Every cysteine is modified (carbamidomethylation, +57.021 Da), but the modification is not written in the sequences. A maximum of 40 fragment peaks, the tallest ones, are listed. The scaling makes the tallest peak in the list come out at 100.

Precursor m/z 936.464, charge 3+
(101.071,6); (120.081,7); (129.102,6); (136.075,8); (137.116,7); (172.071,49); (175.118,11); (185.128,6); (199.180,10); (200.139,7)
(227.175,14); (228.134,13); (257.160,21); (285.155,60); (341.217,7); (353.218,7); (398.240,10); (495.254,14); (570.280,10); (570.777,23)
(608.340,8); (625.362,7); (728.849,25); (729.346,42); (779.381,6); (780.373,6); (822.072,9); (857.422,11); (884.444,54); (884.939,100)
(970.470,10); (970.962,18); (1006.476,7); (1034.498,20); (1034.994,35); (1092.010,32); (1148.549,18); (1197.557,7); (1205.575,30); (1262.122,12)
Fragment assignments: 136.075 imm(Y) | 172.071 b2 | 175.118 y1 | 199.180 internal IL-CO | 200.139 internal NI-CO | 227.175 internal IL | 228.134 internal NI | 257.160 a3 | 285.155 b3 | 341.217 internal NIL | 398.240 b4 | 495.254 b5-NH3 | 570.777 y9^2 | 608.340 b6-NH3 | 625.362 b6 | 729.346 y12^2 | 857.422 y6 | 884.939 y15^2 | 970.962 y17^2 | 1006.476 y18^2 | 1034.994 y19^2 | 1092.010 y20^2 | 1148.549 y21^2 | 1205.575 y22^2 | 1262.122 y23^2
First choice: GNILNLNGAGDPLTPGYPAN(+0.98)EYAYRR
Est. probability: 0.80
Lower-ranked matches: GNILNLN(+0.98)GAGDPLTPGYPANEYAYRR - 0.15
Measured neutral mass: 2806.370 Da

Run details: In terms of species, the sample is from Homo sapiens. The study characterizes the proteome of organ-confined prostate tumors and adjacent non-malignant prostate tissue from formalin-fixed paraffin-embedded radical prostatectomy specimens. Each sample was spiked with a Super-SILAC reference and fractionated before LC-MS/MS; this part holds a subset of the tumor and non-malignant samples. For digestion, trypsin was used. MS2 fragmentation method: HCD.